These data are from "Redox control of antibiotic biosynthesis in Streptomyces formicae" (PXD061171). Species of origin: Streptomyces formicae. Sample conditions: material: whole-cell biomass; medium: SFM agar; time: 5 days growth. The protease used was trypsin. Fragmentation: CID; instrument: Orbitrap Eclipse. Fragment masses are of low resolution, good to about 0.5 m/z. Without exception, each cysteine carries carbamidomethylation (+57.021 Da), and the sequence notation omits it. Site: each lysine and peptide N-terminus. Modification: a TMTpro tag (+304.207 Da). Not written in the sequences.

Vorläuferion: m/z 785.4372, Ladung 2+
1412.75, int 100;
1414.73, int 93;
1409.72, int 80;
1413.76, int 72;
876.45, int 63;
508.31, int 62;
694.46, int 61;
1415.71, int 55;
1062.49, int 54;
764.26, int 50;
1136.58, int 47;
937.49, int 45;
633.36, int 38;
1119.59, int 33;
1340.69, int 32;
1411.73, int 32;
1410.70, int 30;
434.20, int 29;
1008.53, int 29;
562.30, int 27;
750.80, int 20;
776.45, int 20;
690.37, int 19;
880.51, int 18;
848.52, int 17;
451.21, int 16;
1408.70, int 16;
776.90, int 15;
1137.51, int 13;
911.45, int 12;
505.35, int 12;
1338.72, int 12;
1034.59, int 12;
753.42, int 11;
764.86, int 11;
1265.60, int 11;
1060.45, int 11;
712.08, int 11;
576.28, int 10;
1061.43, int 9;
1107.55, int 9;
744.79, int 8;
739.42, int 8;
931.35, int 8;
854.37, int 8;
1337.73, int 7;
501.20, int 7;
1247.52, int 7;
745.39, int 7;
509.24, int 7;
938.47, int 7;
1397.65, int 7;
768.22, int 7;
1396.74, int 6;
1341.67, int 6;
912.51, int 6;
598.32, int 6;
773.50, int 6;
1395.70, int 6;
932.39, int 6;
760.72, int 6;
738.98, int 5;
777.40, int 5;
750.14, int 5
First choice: EQAGWWGK (0.99)
Mass error: +0.1 ppm | Matched intensity: 40% | Backbone bonds with an ion: 7 of 7 | Protein: Phenylalanine--tRNA ligase beta subunit (pheT, A0ABY3WN90) | Position in protein: 644-651 | Organism: Streptomyces formicae | Neutral mass: 1568.860 Da
Matched peaks:
451.21,y1
508.31,y2
694.46,y3
880.51,y4
937.49,y5
1008.53,y6
1136.58,y7
434.20,b1
562.30,b2
633.36,b3
690.37,b4
876.45,b5
1062.49,b6
1119.59,b7
776.45,parent-H2O++
509.24,y2 isotope
938.47,y5 isotope
1137.51,y7 isotope